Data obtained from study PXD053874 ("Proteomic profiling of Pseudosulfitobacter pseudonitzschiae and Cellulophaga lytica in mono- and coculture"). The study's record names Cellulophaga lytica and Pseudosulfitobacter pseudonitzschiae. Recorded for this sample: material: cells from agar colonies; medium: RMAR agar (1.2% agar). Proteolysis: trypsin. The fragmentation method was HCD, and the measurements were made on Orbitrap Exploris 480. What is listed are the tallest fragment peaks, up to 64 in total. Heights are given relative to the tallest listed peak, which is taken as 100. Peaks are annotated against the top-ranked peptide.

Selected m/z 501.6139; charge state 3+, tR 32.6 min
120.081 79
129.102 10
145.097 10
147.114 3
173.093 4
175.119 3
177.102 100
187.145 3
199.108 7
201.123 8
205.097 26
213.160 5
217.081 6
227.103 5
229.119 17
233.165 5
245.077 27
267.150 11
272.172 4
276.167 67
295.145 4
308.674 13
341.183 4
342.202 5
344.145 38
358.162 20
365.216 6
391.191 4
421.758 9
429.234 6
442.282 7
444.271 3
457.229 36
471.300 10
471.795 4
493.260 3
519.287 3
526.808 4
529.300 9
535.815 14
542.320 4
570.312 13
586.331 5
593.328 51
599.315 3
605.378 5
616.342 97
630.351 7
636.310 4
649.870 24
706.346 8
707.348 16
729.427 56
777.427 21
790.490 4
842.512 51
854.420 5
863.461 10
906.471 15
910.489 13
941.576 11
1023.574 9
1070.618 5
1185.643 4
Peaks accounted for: 175.119 = y1 +R, 276.167 = y2 +T, 391.191 = y3 +D, 519.287 = y4 +K, 616.342 = y5 +P, 308.674 = y5++, 729.427 = y6 +L, 365.216 = y6++, 842.512 = y7 +I, 421.758 = y7++, 941.576 = y8 +V, 1070.618 = y9 +E, 535.815 = y9++, 1185.643 = y10 +D, 593.328 = y10++, 649.870 = y11++ +I, 205.097 = b2 +GF, 599.315 = y5-NH3, 526.808 = y9-H2O++, 177.102 = a2, 201.123 = internal ID-CO, 213.160 = internal VI, 217.081 = internal DT, 229.119 = internal ID, 245.077 = internal DE, 341.183 = internal PKD, 342.202 = internal EVI, 344.145 = internal DEV, 358.162 = internal IDE, 457.229 = internal IDEV, 120.081 = imm(F)
Proposed peptide: GFIDEVILPKDTR [0.99]
Modifications: none
Molecular formula: C68H111N17O21
Theoretical neutral mass: 1501.8140 Da
Mass error: +3.9 ppm
Bonds covered: 11 of 12
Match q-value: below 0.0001
Protein match: Propionyl-CoA carboxylase beta chain (Celly_2421, F0RHH2)
Protein positions: 476-488
Protein's organism: Cellulophaga lytica
Neutral mass: 1501.820 Da